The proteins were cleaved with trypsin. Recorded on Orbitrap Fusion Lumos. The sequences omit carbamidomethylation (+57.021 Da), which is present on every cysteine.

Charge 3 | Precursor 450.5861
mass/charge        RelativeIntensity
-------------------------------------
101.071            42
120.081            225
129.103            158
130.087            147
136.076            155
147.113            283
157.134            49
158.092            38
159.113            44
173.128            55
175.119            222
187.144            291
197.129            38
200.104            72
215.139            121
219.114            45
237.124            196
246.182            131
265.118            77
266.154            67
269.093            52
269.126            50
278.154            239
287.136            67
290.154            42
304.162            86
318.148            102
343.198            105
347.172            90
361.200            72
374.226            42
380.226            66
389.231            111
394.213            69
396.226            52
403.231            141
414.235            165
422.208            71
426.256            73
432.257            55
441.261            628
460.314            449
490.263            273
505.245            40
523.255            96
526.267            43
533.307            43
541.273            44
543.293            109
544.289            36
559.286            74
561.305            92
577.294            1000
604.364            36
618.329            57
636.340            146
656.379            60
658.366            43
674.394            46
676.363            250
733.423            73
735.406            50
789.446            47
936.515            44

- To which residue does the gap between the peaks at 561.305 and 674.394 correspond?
  Observed 113.089, residue mass 113.084, matched to leucine or isoleucine (L/I).

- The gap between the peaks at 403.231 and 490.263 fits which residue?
  The step is 87.032; serine (S) has residue mass 87.032 and matches it.

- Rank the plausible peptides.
  TIQAFLVSSVER (prob. 0.99)

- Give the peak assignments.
  - 101.07: imm Q
- 120.08: imm F
- 158.09: y1-NH3
- 175.12: y1
- 187.14: a2
- 197.13: b2-H2O
- 200.10: int(QA)
- 215.14: b2
- 219.11: int(AF)
- 237.12: y4-NH3²⁺
- 287.14: y2-NH3
- 304.16: y2
- 343.20: b3
- 347.17: int(QAF)
- 396.23: b4-H2O
- 403.23: y3
- 414.24: b4
- 490.26: y4
- 533.31: a5
- 543.29: b5-H2O
- 559.29: y5-H2O
- 561.31: b5
- 577.29: y5
- 656.38: b6-H2O
- 674.39: b6
- 676.36: y6
- 789.45: y7
- 936.52: y8

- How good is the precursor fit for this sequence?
  The calculated m/z equals 450.5856; accordingly, the error equals +1.0 ppm.

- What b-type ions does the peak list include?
  b2, b3, b4, b5 and b6.